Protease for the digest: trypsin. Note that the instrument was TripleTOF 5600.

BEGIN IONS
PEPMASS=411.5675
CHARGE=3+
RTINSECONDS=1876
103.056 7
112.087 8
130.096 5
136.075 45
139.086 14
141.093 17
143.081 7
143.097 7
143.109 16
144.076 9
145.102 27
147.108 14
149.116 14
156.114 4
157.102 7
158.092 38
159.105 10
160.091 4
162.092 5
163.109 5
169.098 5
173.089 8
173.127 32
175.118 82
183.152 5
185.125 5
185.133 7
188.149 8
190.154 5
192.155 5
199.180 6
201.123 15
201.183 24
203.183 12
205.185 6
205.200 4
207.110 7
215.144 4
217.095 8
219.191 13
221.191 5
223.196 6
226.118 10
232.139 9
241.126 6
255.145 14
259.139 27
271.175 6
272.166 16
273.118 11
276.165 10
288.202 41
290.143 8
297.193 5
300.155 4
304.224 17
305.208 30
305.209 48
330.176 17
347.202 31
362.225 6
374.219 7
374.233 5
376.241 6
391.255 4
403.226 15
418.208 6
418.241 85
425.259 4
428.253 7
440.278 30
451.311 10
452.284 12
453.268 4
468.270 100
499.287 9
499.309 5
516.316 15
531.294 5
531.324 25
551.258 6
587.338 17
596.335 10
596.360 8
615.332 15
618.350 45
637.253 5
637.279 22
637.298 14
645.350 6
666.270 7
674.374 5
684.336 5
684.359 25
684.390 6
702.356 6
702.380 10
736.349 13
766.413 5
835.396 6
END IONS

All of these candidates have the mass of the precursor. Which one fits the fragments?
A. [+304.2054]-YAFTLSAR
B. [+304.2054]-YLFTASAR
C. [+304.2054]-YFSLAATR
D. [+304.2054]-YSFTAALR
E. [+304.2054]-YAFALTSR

C = [+304.2054]-YFSLAATR.

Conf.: very strong, 99%
Fragment matches: Imm-R-NH3 (112.087), Imm-Y (136.075), AA internal (143.081), y1-NH3 (158.092), SL-CO internal (173.127), y1 (175.118), SL internal (201.123), y2-NH3 (259.139), y2 (276.165), cleaved tag (305.209), y3-NH3 (330.176), y3 (347.202), y4 (418.241), a1 (440.278), b1 (468.270), y5 (531.324), a2 (587.338), b2 (615.332), y6 (618.350), a3 (674.374), b3-H2O (684.359), b3 (702.380)